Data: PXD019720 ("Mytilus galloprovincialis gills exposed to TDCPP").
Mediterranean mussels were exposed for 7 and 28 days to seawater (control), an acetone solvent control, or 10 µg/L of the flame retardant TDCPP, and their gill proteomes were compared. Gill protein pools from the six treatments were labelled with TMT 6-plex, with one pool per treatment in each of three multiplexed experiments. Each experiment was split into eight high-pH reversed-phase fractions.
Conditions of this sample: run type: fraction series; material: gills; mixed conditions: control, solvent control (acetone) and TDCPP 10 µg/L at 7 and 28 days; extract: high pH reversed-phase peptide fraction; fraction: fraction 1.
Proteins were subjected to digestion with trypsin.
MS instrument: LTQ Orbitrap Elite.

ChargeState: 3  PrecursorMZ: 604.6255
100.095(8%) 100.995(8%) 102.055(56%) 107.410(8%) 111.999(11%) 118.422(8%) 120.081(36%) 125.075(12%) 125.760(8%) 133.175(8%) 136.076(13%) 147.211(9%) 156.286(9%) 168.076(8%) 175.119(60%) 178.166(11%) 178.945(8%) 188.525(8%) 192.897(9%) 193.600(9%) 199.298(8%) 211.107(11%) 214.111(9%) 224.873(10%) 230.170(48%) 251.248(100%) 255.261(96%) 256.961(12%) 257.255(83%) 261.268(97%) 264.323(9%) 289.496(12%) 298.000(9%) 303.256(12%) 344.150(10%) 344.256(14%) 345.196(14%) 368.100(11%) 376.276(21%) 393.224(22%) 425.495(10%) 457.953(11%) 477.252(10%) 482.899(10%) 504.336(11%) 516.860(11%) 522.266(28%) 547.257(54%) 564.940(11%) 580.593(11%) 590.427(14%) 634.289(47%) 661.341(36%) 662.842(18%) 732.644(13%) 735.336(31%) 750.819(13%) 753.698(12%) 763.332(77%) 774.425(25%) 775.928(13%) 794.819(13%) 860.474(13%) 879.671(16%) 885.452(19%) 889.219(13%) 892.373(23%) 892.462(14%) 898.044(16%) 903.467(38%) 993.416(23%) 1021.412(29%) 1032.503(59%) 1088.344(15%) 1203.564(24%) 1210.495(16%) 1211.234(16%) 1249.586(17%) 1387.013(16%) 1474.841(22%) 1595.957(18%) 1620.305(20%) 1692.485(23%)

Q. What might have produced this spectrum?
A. [TMT6plex]-DSDSEEEIREAFR (99%)

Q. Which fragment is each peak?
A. y1 = 175.12; y3 = 393.22; y4 = 522.27; b1 = 345.20; b3 = 547.26; b4 = 634.29; b5 = 763.33; b6 = 892.37; b7 = 1021.41; y5-NH3 = 661.34; y6-NH3 = 774.43; y7-NH3 = 903.47; y8-NH3 = 1032.50; a5 = 735.34; a7 = 993.42; immonium E = 102.06; immonium F = 120.08; whole tag = 230.17

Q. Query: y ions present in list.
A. y1, y3 and y4.

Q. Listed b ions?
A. b1, b3, b4, b5, b6 and b7.

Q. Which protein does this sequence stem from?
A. Calmodulin (MGAL_10B019037, A0A8B6E763), residues 464 to 476.